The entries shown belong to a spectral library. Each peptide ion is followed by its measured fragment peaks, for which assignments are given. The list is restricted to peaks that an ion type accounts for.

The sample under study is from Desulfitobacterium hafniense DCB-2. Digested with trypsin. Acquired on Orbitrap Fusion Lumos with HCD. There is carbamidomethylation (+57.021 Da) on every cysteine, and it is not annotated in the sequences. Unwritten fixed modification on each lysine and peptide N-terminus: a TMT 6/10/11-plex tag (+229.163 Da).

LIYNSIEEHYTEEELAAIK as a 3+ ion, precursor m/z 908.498
- 110.07;1000 immonium H
- 136.08;136 immonium Y
- 230.17;651 tag ion
- 241.08;75 int. EE-H2O
- 249.10;89 int. EH-H2O
- 259.09;101 int. EE
- 267.11;130 int. EH
- 273.14;105 int. HY-CO
- 301.13;143 int. HY
- 315.26;166 a1+
- 343.26;399 b1+
- 376.28;639 y1+
- 428.35;71 a2+
- 456.34;490 b2+
- 489.36;377 y2+
- 560.40;425 y3+
- 619.41;250 b3+
- 631.44;371 y4+
- 664.86;168 b9++
- 733.45;403 b4+
- 744.52;185 y5+
- 792.49;140 a5+
- 802.47;207 b5-H2O+
- 820.48;754 b5+
- 873.57;113 y6+
- 905.57;92 a6+
- 915.56;93 b6-H2O+
- 933.57;309 b6+
- 1002.61;120 y7+
- 1034.61;90 a7+
- 1062.61;617 b7+
- 1131.65;73 y8+
- 1163.66;165 a8+
- 1191.65;826 b8+
- 1232.70;141 y9+
Certainty: 99%